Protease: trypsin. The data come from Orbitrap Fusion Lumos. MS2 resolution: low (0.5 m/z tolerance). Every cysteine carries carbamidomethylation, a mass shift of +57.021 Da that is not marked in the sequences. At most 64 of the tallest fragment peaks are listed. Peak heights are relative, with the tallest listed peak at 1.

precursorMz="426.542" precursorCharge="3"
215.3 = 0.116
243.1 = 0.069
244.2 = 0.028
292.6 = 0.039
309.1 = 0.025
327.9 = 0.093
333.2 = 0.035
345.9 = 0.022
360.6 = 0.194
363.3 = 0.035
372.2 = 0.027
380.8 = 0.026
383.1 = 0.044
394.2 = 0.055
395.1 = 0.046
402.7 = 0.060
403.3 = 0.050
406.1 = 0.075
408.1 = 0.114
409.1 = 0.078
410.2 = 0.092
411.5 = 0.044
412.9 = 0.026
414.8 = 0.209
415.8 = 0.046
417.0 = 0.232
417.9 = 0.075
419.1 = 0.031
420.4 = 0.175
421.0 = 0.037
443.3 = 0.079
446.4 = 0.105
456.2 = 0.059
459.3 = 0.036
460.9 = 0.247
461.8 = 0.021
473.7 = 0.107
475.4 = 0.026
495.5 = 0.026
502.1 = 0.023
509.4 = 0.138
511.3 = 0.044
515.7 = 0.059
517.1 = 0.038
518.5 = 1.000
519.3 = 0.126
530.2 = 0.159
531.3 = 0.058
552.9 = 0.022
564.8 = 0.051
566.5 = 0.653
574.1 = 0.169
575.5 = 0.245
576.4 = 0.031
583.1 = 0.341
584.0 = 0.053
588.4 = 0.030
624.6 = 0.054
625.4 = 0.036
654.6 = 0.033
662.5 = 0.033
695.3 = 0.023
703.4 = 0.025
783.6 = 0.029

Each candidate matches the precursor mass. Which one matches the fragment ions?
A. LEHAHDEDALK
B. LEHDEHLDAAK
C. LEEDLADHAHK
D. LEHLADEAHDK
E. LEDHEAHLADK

Answer: E (LEDHEAHLADK). Matched b and y ions: 12 for A, 12 for B, 6 for C, 4 for D and 15 for E.

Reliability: 99%
Assignments: 215.3 = a2 | 243.1 = b2 | 327.9 = y6++ | 333.2 = y3 | 417.0 = b7++ | 446.4 = y4 | 460.9 = y8++ | 518.5 = y9++ | 566.5 = b10++ | 583.1 = y10++ | 695.3 = b6